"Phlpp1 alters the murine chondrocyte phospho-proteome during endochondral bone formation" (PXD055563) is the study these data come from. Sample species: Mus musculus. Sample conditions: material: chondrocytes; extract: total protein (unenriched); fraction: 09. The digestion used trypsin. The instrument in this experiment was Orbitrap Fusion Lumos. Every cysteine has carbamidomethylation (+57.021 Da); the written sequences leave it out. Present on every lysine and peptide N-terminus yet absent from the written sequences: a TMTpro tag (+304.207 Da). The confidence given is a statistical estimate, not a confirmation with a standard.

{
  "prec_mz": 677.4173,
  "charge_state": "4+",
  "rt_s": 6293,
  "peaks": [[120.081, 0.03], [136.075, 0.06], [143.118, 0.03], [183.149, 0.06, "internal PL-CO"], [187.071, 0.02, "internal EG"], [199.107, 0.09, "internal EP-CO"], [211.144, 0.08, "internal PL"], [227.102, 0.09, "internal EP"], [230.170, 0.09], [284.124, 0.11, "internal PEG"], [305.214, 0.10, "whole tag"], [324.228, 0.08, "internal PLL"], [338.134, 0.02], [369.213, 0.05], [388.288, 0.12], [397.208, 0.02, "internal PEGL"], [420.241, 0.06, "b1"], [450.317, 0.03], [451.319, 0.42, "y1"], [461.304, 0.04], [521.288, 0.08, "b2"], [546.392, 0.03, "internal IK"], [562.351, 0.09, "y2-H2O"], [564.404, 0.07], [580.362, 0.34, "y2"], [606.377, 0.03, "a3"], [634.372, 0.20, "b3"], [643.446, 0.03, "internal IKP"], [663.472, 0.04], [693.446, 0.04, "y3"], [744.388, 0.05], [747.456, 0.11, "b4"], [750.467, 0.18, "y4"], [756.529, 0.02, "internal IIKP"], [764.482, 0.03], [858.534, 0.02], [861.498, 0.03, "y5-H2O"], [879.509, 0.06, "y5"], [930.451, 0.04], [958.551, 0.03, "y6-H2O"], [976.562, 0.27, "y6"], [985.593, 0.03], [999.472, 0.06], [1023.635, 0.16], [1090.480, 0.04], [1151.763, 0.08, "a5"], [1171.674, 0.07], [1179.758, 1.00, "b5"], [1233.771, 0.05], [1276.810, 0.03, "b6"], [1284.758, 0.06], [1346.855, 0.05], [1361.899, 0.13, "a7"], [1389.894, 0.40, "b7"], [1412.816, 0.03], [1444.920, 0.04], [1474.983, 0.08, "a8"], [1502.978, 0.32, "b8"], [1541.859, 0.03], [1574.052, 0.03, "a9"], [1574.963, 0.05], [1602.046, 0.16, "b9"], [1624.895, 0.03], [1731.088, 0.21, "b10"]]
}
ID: DTIIKPLLVEPEGLEK 0.99
Modified residues: only the fixed ones
Monoisotopic mass: 2705.6401 Da
Error: +0.0 ppm
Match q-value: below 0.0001
Protein match: Alpha-2-macroglobulin (A2M, Q7SIH1)
Protein positions: 898-913
Order not fixed by the main ion series: none